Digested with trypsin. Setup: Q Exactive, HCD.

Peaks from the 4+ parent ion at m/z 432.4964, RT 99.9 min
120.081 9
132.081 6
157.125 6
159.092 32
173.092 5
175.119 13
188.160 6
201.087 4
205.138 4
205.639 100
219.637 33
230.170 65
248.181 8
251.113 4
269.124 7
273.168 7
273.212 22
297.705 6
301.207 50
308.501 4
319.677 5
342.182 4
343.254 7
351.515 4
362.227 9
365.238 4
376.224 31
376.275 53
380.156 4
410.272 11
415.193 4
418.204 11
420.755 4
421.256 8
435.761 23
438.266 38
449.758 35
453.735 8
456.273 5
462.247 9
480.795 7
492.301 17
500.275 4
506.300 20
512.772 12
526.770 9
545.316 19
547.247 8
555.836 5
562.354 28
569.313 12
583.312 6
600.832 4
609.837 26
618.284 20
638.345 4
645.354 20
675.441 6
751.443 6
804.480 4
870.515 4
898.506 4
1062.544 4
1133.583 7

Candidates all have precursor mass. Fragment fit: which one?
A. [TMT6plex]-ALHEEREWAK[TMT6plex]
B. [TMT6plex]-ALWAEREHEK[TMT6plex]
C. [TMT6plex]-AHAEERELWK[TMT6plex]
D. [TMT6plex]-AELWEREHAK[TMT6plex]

C, peptide [TMT6plex]-AHAEERELWK[TMT6plex]. Ion matches (b and y): 2 for A, 2 for B, 18 for C and 2 for D.

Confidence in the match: 99%
Fragment annotation: W immonium (159.092), internal-AE-CO (173.092), internal-AE (201.087), b2++ (219.637), whole tag (230.170), y2-NH3++ (273.168), a1+ (273.212), b1+ (301.207), b6+++ (308.501), b4++ (319.677), b7+++ (351.515), y1+ (376.275), a2+ (410.272), internal-EER (415.193), b2+ (438.266), b6-NH3++ (453.735), b6++ (462.247), y5++ (480.795), b7++ (526.770), y6++ (545.316), y2+ (562.354), b8++ (583.312), y7-H2O++ (600.832), y7++ (609.837), b4+ (638.345), y8++ (645.354), y3+ (675.441), y4+ (804.480)